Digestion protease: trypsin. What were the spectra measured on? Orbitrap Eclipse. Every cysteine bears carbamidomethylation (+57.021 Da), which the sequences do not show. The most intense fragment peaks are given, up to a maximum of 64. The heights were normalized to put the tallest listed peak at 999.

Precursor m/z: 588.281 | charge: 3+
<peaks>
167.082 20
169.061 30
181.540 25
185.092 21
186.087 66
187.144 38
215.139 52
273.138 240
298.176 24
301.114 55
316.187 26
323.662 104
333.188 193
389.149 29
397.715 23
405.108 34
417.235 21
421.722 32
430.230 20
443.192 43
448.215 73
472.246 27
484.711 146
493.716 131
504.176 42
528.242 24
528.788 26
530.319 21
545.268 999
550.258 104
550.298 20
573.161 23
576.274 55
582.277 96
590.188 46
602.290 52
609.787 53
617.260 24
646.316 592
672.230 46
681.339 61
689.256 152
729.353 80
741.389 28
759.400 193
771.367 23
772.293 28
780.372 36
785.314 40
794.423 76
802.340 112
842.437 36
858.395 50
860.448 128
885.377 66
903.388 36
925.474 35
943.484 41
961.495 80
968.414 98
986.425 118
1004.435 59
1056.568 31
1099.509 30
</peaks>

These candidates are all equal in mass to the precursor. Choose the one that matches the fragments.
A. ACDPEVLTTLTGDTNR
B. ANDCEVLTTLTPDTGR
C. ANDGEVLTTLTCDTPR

B - ANDCEVLTTLTPDTGR.

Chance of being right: 0.99
Peaks accounted for: 333.188: y3; 448.215: y4; 545.268: y5; 273.138: y5(2+); 646.316: y6; 323.662: y6(2+); 759.400: y7; 860.448: y8; 961.495: y9; 186.087: b2; 301.114: b3; 590.188: b5; 689.256: b6; 802.340: b7; 903.388: b8; 1004.435: b9; 528.242: y5-17; 741.389: y7-18; 842.437: y8-18; 421.722: y8-18(2+); 943.484: y9-18; 472.246: y9-18(2+); 1056.568: y10-18; 528.788: y10-18(2+); 780.372: y14-18(2+); 169.061: b2-17; 573.161: b5-17; 672.230: b6-17; 785.314: b7-17; 885.377: b8-18; 986.425: b9-18; 1099.509: b10-18; 582.277: parent-18(3+); 187.144: internal-LT-28; 215.139: internal-LT; 298.176: internal-LTT-18; 316.187: internal-LTT; 389.149: internal-CEV; 405.108: internal-DCE; 417.235: internal-TTLT; 504.176: internal-DCEV